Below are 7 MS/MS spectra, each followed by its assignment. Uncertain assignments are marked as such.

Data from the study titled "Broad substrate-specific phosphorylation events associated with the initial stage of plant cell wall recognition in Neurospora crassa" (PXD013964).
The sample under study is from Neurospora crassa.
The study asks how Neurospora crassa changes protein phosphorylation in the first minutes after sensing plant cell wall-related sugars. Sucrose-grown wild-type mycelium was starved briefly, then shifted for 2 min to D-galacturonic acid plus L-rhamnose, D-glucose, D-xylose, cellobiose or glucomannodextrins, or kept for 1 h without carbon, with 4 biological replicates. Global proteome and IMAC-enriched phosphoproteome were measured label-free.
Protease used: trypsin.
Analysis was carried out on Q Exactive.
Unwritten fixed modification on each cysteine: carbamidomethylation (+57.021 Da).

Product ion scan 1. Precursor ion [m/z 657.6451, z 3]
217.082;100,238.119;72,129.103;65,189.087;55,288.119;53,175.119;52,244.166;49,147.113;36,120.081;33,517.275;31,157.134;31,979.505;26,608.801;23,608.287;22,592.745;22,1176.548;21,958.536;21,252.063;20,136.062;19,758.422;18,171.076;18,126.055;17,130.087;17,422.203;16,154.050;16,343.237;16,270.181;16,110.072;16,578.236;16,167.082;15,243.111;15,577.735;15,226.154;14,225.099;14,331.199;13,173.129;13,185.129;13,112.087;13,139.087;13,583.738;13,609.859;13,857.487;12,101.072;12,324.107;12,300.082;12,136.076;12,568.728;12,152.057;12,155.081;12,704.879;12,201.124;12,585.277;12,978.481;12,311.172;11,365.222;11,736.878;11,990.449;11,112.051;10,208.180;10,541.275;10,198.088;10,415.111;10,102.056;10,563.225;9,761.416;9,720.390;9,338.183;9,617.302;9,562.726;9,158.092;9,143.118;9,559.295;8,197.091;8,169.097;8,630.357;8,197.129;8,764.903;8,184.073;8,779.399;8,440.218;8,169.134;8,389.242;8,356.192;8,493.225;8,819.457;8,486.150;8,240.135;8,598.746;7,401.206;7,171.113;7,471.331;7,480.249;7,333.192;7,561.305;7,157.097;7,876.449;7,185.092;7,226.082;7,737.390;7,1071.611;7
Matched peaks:
- 147.113: y1
- 244.166: y2
- 331.199: y3
- 217.082: b2
- 288.119: b3
- 401.206: b4
- 129.103: y1-H2O
- 130.087: y1-NH3
- 226.154: y2-H2O
- 157.097: y3-H2O^2
- 736.878: y14-H3PO4^2
- 189.087: a2
- 102.056: Imm-E
- 112.087: Imm-R-NH3
Proposed peptide: SEAIASSRNS(ph)PLSM(ox)LSPK, 70%; alternatively SEAIASSRNSPLS(ph)M(ox)LSPK, 10%

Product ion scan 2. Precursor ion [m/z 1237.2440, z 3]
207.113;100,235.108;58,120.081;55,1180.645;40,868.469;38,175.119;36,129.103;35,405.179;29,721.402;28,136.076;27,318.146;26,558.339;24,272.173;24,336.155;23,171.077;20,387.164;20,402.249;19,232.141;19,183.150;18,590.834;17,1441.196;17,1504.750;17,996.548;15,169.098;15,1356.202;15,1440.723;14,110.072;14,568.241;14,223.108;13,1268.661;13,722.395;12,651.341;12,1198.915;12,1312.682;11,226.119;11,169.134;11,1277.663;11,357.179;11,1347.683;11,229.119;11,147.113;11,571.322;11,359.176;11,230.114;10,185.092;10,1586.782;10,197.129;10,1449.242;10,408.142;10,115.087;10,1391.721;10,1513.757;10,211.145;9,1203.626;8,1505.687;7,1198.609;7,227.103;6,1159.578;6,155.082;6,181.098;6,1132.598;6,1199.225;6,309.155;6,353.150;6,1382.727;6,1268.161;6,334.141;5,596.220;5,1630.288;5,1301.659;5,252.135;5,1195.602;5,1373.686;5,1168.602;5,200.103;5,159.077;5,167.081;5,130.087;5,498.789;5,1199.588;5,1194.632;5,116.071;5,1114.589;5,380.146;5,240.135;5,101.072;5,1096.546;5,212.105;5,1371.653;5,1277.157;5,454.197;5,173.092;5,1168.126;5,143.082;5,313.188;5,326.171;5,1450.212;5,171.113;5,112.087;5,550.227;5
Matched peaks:
- 175.119: y1
- 232.141: y2
- 402.249: y4
- 558.339: y6
- 721.402: y7
- 868.469: y8
- 996.548: y9
- 498.789: y9^2
- 1180.645: y11
- 590.834: y11^2
- 1440.723: y29^2
- 235.108: b2
- 336.155: b3
- 1132.598: y23-H3PO4^2
- 1168.126: y24-H3PO4^2
- 1203.626: y25-H3PO4^2
- 1277.157: y26-H3PO4^2
- 1312.682: y27-H3PO4^2
- 1356.202: y28-H3PO4^2
- 1391.721: y29-H3PO4^2
- 1449.242: y30-H3PO4^2
- 1513.757: y31-H3PO4^2
- 318.146: b3-H2O
- 405.179: b4-H2O
- 568.241: b5-H2O
- 207.113: a2
- 115.087: int AA-CO
- 143.082: int AA
- 155.082: int AT-H2O
- 159.077: int AS
- 167.081: int PS-H2O
- 169.134: int PV-CO
- 171.113: int VA
- 173.092: int AT
- 185.092: int PS
- 197.129: int PV
- 200.103: int AAG
- 212.105: int ASA-H2O
- 230.114: int ASA
- 313.188: int PSK
- 380.146: int SYE
- 408.142: int YED
- 112.087: Imm-R-NH3
- 120.081: Imm-F
- 136.076: Imm-Y
- 1277.663: y26-H3PO4^2 iso1
Proposed peptide: SFTSYEDASAFAAGRPVASATSTSS(ph)PSKFYGVAVGR, 60%; alternatively SFTSYEDASAFAAGRPVASATS(ph)TSSPSKFYGVAVGR, 10%; alternatively SFTSYEDASAFAAGRPVAS(ph)ATSTSSPSKFYGVAVGR, 10%; alternatively SFTSYEDASAFAAGRPVASATST(ph)SSPSKFYGVAVGR, 5%

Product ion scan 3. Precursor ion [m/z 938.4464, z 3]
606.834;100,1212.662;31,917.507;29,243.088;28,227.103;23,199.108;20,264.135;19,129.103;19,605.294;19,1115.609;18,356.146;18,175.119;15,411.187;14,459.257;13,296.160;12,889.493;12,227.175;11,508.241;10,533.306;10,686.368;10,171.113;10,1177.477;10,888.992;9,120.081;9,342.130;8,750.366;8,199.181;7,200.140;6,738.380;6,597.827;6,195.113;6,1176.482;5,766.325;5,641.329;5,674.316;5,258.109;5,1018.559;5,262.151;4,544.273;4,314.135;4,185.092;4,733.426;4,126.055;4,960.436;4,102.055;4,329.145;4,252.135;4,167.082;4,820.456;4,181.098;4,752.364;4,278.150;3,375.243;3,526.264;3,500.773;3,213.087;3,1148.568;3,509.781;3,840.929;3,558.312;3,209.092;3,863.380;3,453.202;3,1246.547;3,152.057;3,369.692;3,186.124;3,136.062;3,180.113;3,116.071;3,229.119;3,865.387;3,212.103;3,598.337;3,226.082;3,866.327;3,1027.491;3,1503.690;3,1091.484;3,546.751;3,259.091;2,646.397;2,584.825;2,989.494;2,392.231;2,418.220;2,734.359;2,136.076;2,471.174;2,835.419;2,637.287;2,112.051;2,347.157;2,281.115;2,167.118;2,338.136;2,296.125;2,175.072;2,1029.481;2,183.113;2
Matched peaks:
- 175.119: y1
- 533.306: y5
- 733.426: y7
- 820.456: y8
- 917.507: y9
- 459.257: y9^2
- 1018.559: y10
- 509.781: y10^2
- 1115.609: y11
- 558.312: y11^2
- 1212.662: y12
- 606.834: y12^2
- 989.494: y19^2
- 175.072: b2
- 347.157: b4
- 1246.547: b12
- 500.773: y10-H2O^2
- 597.827: y12-H2O^2
- 258.109: b3-H2O
- 329.145: b4-H2O
- 544.273: b6-H3PO4
- 641.329: b7-H3PO4
- 738.380: b8-H3PO4
- 369.692: b8-H3PO4^2
- 418.220: b9-H3PO4^2
- 1148.568: b12-H3PO4
- 1503.690: b15-H3PO4
- 167.082: int PS-H2O
- 167.118: int PP-CO
- 171.113: int IG
- 181.098: int PT-H2O
- 185.092: int PS
- 195.113: int PP
- 199.108: int PT
- 200.140: int AK
- 209.092: int PE-H2O
- 213.087: int DP
- 227.103: int PE
- 259.091: int EE
- 278.150: int PPT-H2O
- 296.125: int PTD-H2O
- 296.160: int PPT
- 314.135: int PTD
- 338.136: int PEE-H2O
- 342.130: int DPE
- 356.146: int PEE
- 411.187: int PPTD
- 453.202: int PEEP
- 471.174: int DPEE
- 508.241: int PPPTD
- 605.294: int PPPPTD
- 637.287: int PPTDPE
- 102.055: Imm-E
Proposed peptide: SSTAKS(ph)PPPPTDPEEPPTPSSIGTSIR, 95%

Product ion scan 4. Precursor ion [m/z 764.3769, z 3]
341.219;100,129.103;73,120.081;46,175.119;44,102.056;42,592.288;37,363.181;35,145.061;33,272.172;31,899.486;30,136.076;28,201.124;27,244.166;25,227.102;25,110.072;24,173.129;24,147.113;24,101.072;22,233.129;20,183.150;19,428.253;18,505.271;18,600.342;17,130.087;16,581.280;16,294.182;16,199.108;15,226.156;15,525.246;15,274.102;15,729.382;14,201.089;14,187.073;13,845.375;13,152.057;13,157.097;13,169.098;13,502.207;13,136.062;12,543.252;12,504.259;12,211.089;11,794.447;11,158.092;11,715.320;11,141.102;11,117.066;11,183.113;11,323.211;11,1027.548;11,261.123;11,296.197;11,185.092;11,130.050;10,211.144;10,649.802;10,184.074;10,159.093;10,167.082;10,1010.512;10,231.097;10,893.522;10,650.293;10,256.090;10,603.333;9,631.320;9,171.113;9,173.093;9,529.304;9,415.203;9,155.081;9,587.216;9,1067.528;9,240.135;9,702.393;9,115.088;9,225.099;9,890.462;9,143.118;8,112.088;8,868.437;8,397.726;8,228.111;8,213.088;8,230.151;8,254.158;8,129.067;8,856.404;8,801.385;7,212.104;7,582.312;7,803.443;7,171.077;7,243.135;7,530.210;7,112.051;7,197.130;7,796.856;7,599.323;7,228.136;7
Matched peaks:
- 147.113: y1
- 244.166: y2
- 341.219: y3
- 171.113: y3^2
- 428.253: y4
- 529.304: y5
- 600.342: y6
- 729.382: y7
- 899.486: y9
- 1027.548: y10
- 599.323: y12^2
- 145.061: b2
- 274.102: b3
- 129.103: y1-H2O
- 130.087: y1-NH3
- 226.156: y2-H2O
- 323.211: y3-H2O
- 1010.512: y10-NH3
- 505.271: y10-H2O^2
- 256.090: b3-H2O
- 794.447: b8-H2O
- 397.726: b8-H2O^2
- 1067.528: b11-H3PO4
- 117.066: a2
- 101.072: Imm-Q
- 102.056: Imm-E
Proposed peptide: SGEPLTKVDS(ph)AVQGLEATSPPK, 70%; alternatively SGEPLT(ph)KVDSAVQGLEATSPPK, 30%

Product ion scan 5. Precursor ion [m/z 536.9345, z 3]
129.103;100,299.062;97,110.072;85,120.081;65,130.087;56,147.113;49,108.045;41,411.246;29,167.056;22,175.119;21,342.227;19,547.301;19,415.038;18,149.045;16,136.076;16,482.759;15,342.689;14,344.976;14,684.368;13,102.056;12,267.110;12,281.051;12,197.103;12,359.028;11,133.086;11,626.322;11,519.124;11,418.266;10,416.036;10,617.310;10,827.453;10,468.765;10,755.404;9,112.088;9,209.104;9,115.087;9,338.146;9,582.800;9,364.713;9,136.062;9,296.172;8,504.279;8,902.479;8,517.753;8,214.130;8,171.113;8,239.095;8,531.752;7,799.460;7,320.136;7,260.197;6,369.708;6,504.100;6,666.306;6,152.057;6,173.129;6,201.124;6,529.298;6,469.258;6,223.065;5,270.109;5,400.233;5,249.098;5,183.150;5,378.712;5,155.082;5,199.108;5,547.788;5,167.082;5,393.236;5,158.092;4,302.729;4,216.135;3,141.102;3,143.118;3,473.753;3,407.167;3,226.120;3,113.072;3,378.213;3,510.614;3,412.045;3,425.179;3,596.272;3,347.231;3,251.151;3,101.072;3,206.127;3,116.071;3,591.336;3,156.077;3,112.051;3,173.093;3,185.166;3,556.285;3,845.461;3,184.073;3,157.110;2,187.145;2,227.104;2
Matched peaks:
- 147.113: y1
- 260.197: y2
- 347.231: y3
- 418.266: y4
- 547.301: y5
- 684.368: y6
- 342.689: y6^2
- 755.404: y7
- 378.213: y7^2
- 902.479: y8
- 214.130: b2
- 342.227: b3
- 531.752: b9^2
- 596.272: b10^2
- 129.103: y1-H2O
- 130.087: y1-NH3
- 201.124: y4-NH3^2
- 529.298: y5-H2O
- 197.103: b2-NH3
- 411.246: b4-H3PO4
- 206.127: b4-H3PO4^2
- 378.712: b7-H3PO4^2
- 827.453: b8-H3PO4
- 482.759: b9-H3PO4^2
- 582.800: b11-H3PO4^2
- 626.322: b12-H3PO4^2
- 666.306: b12-H2O^2
- 504.279: precursor-H3PO4^3
- 171.113: int PT-CO
- 199.108: int PT
- 209.104: int AH
- 249.098: int HE-H2O
- 267.110: int HE
- 320.136: int AHE-H2O
- 338.146: int AHE
- 425.179: int HEAS
- 102.056: Imm-E
- 110.072: Imm-H
- 112.088: Imm-R-NH3
- 120.081: Imm-F
Proposed peptide: GRKS(ph)PTFAHEASLK, 98%

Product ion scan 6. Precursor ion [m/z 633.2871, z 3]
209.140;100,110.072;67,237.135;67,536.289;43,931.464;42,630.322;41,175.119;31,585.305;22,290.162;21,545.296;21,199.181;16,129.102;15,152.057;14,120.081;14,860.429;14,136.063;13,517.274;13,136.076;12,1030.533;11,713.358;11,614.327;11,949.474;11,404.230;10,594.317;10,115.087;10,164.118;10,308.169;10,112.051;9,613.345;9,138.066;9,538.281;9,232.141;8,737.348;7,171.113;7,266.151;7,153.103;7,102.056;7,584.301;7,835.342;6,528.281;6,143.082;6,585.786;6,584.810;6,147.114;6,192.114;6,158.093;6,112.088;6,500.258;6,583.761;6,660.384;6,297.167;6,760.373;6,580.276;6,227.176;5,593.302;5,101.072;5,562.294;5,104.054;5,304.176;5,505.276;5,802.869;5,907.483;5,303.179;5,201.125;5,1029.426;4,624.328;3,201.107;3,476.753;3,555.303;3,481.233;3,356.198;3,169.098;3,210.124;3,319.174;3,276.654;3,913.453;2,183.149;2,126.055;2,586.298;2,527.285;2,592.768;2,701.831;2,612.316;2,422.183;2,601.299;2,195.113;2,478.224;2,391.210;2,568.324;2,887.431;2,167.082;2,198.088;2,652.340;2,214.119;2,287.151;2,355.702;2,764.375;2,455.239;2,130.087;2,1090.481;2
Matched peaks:
- 175.119: y1
- 232.141: y2
- 613.345: y6
- 355.702: y7^2
- 158.093: y1-NH3
- 907.483: y10-H3PO4
- 1090.481: b10-H3PO4
- 102.056: Imm-E
- 112.088: Imm-R-NH3
- 136.076: Imm-Y
Proposed peptide: SRVEYEEGGT(ph)PPLGNGR, 75%; alternatively SRVEY(ph)EEGGTPPLGNGR, 5%; alternatively S(ph)RVEYEEGGTPPLGNGR, 5%

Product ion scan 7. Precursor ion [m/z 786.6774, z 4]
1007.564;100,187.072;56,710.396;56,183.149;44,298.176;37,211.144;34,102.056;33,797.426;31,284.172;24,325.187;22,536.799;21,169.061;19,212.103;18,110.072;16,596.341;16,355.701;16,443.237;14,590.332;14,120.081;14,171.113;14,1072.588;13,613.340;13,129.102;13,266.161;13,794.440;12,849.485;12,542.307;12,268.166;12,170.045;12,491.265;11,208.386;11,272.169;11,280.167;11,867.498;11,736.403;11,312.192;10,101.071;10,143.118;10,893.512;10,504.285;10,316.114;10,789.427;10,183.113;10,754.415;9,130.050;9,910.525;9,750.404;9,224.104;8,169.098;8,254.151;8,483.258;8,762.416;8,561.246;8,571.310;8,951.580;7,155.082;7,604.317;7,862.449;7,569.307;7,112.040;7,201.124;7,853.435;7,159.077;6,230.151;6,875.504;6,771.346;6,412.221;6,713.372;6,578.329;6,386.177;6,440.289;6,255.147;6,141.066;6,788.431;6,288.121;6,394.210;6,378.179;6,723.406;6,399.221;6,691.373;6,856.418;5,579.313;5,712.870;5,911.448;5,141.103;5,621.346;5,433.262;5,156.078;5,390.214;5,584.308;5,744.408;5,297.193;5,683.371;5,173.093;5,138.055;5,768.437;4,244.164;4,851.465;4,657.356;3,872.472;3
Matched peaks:
- 272.169: y2
- 443.237: y4
- 542.307: y5
- 613.340: y6
- 710.396: y7
- 355.701: y7^2
- 797.426: y8
- 399.221: y8^2
- 910.525: y9
- 1007.564: y10
- 504.285: y10^2
- 171.113: b2
- 483.258: b5
- 596.341: b6
- 683.371: b7
- 754.415: b8
- 867.498: b9
- 255.147: y2-NH3
- 390.214: y8-H2O^2
- 893.512: y19-NH3^2
- 254.151: b3-H2O
- 578.329: b6-H2O
- 579.313: b6-NH3
- 736.403: b8-H2O
- 849.485: b9-H2O
- 143.118: a2
- 244.164: a3
- 268.166: int PGI
- 280.167: int PLS-H2O
- 298.176: int PLS
- 325.187: int PNI
- 412.221: int PNIS
Proposed peptide: VATPNISALPLS(ph)PGSPGIVTAIPLSPAVGNPR, 50%; alternatively VATPNISALPLSPGS(ph)PGIVTAIPLSPAVGNPR, 35%; alternatively VATPNISALPLSPGSPGIVT(ph)AIPLSPAVGNPR, 5%